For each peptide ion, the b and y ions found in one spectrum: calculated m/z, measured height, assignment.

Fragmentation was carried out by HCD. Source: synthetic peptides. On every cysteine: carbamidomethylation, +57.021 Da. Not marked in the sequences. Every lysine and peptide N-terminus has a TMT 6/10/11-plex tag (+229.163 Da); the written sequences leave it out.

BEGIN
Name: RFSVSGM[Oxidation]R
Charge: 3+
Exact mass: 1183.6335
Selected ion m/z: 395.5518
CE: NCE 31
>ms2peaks
863.494/13.3 (b6)
719.440/2.2 (b4)
652.308/4.4 (y6)
620.372/4.4 (b3)
565.276/6.7 (y5)
505.768/22.2 (b7++)
466.208/48.9 (y4)
432.250/100.0 (b6++)
403.740/26.7 (b5++)
386.271/4.4 (b1)
379.176/11.1 (y3)
360.224/20.0 (b4++)
310.690/28.9 (b3++)
267.173/17.8 (b2++)
233.608/6.7 (y4++)
193.639/57.8 (b1++)
175.119/77.8 (y1)
END

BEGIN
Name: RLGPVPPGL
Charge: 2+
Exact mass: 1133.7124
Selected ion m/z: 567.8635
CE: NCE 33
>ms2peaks
752.498/48.0 (b5)
653.430/2.0 (b4)
556.377/2.0 (b3)
502.316/10.0 (b8++)
499.355/1.0 (b2)
473.805/11.0 (b7++)
425.279/54.0 (b6++)
386.271/3.0 (b1)
383.229/100.0 (y4)
376.753/15.0 (b5++)
327.218/1.0 (b4++)
286.176/18.0 (y3)
END

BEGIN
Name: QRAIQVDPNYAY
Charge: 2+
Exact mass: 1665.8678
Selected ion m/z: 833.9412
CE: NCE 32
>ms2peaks
1251.701/9.0 (b9)
1040.605/36.0 (b7)
925.578/5.0 (b6)
826.510/4.0 (b5)
743.404/14.0 (b11++)
707.886/20.0 (b10++)
698.451/3.0 (b4)
627.277/5.0 (y5)
626.354/36.0 (b9++)
585.367/1.0 (b3)
569.333/5.0 (b8++)
520.806/100.0 (b7++)
514.330/1.0 (b2)
463.293/2.0 (b6++)
253.118/2.0 (y2)
182.081/3.0 (y1)
END

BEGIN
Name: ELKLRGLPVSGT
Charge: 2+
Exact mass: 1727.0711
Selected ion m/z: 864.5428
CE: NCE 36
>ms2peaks
1369.873/100.0 (y11)
1268.845/29.6 (b7)
1256.789/48.1 (y10)
1098.740/22.2 (b5)
942.639/29.6 (b4)
899.531/51.9 (y9)
829.555/59.3 (b3)
805.014/92.6 (b11++)
786.447/51.9 (y8)
776.503/70.4 (b10++)
732.987/100.0 (b9++)
685.440/85.2 (y11++)
683.453/77.8 (b8++)
634.926/85.2 (b7++)
578.384/48.1 (b6++)
472.297/40.7 (b2)
460.240/62.9 (y5)
359.213/96.3 (b1)
120.066/18.5 (y1)
END

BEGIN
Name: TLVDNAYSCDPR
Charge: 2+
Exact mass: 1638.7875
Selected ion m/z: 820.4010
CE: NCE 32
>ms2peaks
1368.630/32.0 (b10)
1309.584/1.0 (y11)
1196.500/1.0 (y10)
1097.432/2.0 (y9)
1093.573/2.0 (b8)
1006.541/4.0 (b7)
982.405/4.0 (y8)
843.477/7.0 (b6)
772.440/5.0 (b5)
658.397/12.0 (b4)
543.370/5.0 (b3)
444.302/6.0 (b2)
331.218/5.0 (b1)
272.172/100.0 (y2)
175.119/7.0 (y1)
END

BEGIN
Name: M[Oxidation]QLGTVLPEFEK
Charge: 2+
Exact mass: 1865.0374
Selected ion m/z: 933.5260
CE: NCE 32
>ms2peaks
1489.846/7.0 (y11)
1361.788/13.0 (y10)
1248.704/26.0 (y9)
1214.665/3.0 (b9)
1191.682/8.0 (y8)
1090.635/14.0 (y7)
991.566/36.0 (y6)
988.570/25.0 (b7)
878.482/100.0 (y5)
875.486/19.0 (b6)
781.429/3.0 (y4)
776.417/10.0 (b5)
675.370/5.0 (b4)
652.387/23.0 (y3)
618.348/13.0 (b3)
505.318/8.0 (y2)
505.264/10.0 (b2)
377.206/15.0 (b1)
376.276/39.0 (y1)
END

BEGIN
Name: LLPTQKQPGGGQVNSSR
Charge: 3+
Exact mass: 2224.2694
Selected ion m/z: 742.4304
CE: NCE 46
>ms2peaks
1086.529/5.0 (y11)
958.470/36.0 (y10)
885.476/2.0 (y15++)
861.417/7.0 (y9)
804.396/4.0 (y8)
782.497/4.0 (b5)
768.469/3.0 (b11++)
747.374/3.0 (y7)
739.958/1.0 (b10++)
711.448/2.0 (b9++)
690.353/2.0 (y6)
654.439/5.0 (b4)
634.411/5.0 (b7++)
570.381/6.0 (b6++)
562.294/4.0 (y5)
553.391/1.0 (b3)
463.226/6.0 (y4)
456.338/45.0 (b2)
349.183/4.0 (y3)
343.254/100.0 (b1)
262.151/6.0 (y2)
175.119/20.0 (y1)
END

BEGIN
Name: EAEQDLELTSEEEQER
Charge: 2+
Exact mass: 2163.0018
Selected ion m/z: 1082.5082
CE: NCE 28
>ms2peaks
1362.638/42.8 (y11)
1258.636/14.3 (b9)
1249.554/14.3 (y10)
1157.589/28.6 (b8)
1120.512/28.6 (y9)
1044.505/42.8 (b7)
1007.428/14.3 (y8)
915.462/28.6 (b6)
802.378/100.0 (b5)
690.305/14.3 (y5)
687.351/28.6 (b4)
561.263/14.3 (y4)
559.292/42.8 (b3)
432.220/28.6 (y3)
430.250/14.3 (b2)
359.213/42.8 (b1)
175.119/28.6 (y1)
END

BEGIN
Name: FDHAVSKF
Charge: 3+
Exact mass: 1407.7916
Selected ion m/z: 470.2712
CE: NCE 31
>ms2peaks
780.482/15.0 (y5)
709.445/46.0 (y4)
700.362/11.0 (b4)
629.324/29.0 (b3)
610.376/82.0 (y3)
523.344/15.0 (y2)
492.266/56.0 (b2)
459.274/1.0 (y6++)
443.735/4.0 (b6++)
400.219/4.0 (b5++)
350.684/37.0 (b4++)
315.166/100.0 (b3++)
166.086/2.0 (y1)
END